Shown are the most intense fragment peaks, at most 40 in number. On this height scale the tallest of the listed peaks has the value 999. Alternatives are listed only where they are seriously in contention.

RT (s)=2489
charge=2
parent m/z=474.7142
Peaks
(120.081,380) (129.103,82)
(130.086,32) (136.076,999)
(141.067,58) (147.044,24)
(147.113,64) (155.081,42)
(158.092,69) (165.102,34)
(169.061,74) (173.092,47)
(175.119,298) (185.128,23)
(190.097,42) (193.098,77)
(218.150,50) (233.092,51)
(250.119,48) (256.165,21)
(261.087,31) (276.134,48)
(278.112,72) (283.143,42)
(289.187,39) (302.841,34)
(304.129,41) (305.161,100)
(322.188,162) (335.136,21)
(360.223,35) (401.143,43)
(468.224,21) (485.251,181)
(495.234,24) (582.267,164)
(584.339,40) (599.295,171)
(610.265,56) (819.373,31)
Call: EGYNYFR
Probability: 0.99
Molecular formula: C44H57N11O13
Bonds covered: 5 of 6
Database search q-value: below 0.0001
Protein: Conjugal transfer protein (pilX8, B1VJ53)
Position in protein: 106-112
Protein's organism: Proteus mirabilis
Measured neutral mass: 947.414 Da
Annotated peaks: immonium F = 120.081 | immonium Y = 136.076 | y1-NH3 = 158.092 | b2-H2O = 169.061 | y1 = 175.119 | int YN-CO = 250.119 | int YN = 278.112 | y2-NH3 = 305.161 | y2 = 322.188 | int GYN = 335.136 | y3-NH3 = 468.224 | y3 = 485.251 | y4-NH3 = 582.267 | y4 = 599.295 | y6 = 819.373

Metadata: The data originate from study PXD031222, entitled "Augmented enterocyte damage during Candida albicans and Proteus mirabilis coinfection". The study's record names Candida albicans and Proteus mirabilis HI4320. Conditions of this sample: strain: HI4320; medium: KBM cell culture medium; treatment: none (unconditioned medium); time: 5 h. The proteins had been digested by trypsin. MS used: Q Exactive HF.